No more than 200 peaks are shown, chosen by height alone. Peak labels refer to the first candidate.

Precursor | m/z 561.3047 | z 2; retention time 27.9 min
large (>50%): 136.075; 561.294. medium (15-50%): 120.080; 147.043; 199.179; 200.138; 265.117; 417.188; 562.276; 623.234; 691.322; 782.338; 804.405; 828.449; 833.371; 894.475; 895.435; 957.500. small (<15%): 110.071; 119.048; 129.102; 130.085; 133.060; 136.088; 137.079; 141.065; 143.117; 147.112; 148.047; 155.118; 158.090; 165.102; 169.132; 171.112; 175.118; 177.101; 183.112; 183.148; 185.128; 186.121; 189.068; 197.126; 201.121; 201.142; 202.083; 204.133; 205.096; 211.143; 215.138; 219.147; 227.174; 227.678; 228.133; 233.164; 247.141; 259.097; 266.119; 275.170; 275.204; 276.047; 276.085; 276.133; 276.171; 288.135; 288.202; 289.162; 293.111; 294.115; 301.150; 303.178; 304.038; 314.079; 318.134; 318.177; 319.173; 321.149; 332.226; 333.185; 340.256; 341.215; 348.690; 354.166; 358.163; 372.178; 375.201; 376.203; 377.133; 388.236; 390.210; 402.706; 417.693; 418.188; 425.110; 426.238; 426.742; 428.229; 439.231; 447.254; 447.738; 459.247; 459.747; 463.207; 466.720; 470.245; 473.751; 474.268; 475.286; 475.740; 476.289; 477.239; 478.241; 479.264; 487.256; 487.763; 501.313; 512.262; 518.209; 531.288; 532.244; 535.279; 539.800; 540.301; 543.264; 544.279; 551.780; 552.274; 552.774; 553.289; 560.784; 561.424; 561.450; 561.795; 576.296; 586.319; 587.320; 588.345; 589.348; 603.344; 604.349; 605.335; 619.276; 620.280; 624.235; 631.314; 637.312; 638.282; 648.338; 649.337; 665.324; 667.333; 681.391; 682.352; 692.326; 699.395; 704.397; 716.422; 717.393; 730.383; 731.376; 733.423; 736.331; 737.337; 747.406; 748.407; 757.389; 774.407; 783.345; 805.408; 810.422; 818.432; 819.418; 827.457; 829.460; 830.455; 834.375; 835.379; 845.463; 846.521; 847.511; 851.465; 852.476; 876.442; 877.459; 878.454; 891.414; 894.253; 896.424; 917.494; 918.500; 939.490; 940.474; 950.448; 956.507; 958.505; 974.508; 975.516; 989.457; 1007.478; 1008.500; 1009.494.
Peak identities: 175.118 (y1 +R); 319.173 (y3 +GS); 390.210 (y4 +A); 477.239 (y5 +S); 648.338 (y6 +K[+43.0058]); 747.406 (y7 +V); 894.475 (y8 +F); 447.738 (y8^2); 228.133 (b2 +NL); 375.201 (b3 +F); 474.268 (b4 +V); 158.090 (y1-17); 631.314 (y6-17); 730.383 (y7-17); 439.231 (y8-17^2); 200.138 (a2); 120.080 (immonium F); 201.142 (a2 M+1); 376.203 (b3 M+1); 478.241 (y5 M+1); 649.337 (y6 M+1); 748.407 (y7 M+1)
Peptide: NLFVK[+43.0058]SAGSR
Match confidence: 90%
Mods: carbamylation on K5; Precursor error: -3.6 ppm; Bond coverage: 7 of 9; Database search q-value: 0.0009; Protein match: Collagen alpha-3(VI) chain (COL6A3, P12111); Residues: 1526-1535; Protein's organism: Homo sapiens

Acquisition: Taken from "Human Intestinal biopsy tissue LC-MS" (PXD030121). Taxonomy: Homo sapiens. Recorded for this sample: material: colon biopsy tissue; clinical group: severe ulcerative colitis; treatment: none (no infliximab history). Peptides were generated by digestion with trypsin. Measured on Orbitrap Exploris 480 (HCD).